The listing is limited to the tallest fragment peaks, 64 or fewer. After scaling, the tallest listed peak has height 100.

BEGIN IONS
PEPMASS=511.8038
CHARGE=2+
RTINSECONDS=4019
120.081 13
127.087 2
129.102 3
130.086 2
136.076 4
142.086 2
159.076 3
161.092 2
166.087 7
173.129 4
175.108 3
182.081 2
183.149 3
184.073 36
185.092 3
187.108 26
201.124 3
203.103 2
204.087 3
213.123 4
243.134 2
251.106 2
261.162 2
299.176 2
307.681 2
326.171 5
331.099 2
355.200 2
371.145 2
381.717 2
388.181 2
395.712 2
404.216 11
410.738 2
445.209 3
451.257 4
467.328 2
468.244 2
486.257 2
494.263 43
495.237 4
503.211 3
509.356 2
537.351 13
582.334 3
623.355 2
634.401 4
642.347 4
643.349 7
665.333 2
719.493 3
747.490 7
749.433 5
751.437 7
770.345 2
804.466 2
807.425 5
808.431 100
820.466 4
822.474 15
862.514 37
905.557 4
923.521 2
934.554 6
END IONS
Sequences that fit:
1) IPRGIPLDAA	0.90
Modifications: none | Monoisotopic mass: 1021.5920 Da | Precursor error: +1.0 ppm | Explained intensity: 16% | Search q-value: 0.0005 | Observed mass: 1021.593 Da | Residues the ladder does not order: I1-I5
Peak annotations: [(161.092, "y2"), (183.149, "a2"), (468.244, "y5-H2O"), (486.257, "y5"), (509.356, "a5"), (537.351, "b5"), (634.401, "b6"), (719.493, "a7"), (747.490, "b7"), (862.514, "b8")]

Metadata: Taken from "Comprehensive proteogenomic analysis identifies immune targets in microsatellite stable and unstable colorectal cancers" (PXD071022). The sample was taken from Homo sapiens. Sample details: material: primary tumor tissue (colon); clinical group: colorectal adenocarcinoma; extract: HLA class I peptides (W6/32 immunoprecipitation). No protease digestion was performed before the peptides were measured. The instrument was Orbitrap Ascend.